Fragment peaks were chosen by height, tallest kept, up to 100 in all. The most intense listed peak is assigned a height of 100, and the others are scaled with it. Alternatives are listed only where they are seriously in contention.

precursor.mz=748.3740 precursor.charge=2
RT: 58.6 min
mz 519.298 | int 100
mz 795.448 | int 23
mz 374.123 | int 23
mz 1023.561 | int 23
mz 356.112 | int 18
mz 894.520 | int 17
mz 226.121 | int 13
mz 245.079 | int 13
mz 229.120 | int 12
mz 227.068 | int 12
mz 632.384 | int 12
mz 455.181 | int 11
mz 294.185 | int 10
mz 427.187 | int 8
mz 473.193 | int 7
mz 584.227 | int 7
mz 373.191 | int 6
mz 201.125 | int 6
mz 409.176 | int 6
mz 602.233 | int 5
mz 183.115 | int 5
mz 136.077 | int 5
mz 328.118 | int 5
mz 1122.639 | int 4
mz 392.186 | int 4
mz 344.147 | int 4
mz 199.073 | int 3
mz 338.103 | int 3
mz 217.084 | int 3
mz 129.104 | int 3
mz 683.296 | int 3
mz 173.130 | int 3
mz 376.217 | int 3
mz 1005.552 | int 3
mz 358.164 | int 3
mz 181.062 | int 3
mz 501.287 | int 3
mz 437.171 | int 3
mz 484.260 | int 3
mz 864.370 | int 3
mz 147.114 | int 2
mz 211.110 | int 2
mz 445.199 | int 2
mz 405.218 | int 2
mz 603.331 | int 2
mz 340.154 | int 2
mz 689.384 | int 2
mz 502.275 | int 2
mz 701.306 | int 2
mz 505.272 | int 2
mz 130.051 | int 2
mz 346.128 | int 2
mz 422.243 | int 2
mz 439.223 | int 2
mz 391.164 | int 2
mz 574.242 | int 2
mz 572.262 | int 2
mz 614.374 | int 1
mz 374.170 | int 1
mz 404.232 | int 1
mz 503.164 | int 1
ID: EDEVEVYIPQFK, confident
Explained intensity: 87%
Cleavages seen: 10 of 11
Protein match: Plasminogen activator inhibitor 2 (SERPINB2, P05120)
Residues: 302-313
Taxon: Homo sapiens
Observed mass: 1494.733 Da
Order not fixed by the main ion series: E1-D2
Fragment ions: 147.114 -> y1, 294.185 -> y2, 422.243 -> y3, 519.298 -> y4, 632.384 -> y5, 795.448 -> y6, 894.520 -> y7, 1023.561 -> y8, 1122.639 -> y9, 245.079 -> b2, 374.123 -> b3, 473.193 -> b4, 602.233 -> b5, 701.306 -> b6, 864.370 -> b7, 129.104 -> y1-H2O, 404.232 -> y3-H2O, 405.218 -> y3-NH3, 501.287 -> y4-H2O, 502.275 -> y4-NH3, 1005.552 -> y8-H2O, 227.068 -> b2-H2O, 356.112 -> b3-H2O, 455.181 -> b4-H2O, 584.227 -> b5-H2O, 683.296 -> b6-H2O, 217.084 -> a2, 346.128 -> a3, 445.199 -> a4, 574.242 -> a5, 201.125 -> int. EV-CO, 211.110 -> int. EV-H2O, 226.121 -> int. PQ, 229.120 -> int. EV, 340.154 -> int. EVE-H2O, 344.147 -> int. DEV, 358.164 -> int. EVE, 373.191 -> int. PQF, 392.186 -> int. EVY, 505.272 -> int. EVYI, 136.077 -> Imm-Y

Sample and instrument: The sample material stems from Homo sapiens. Fragmentation was done with HCD.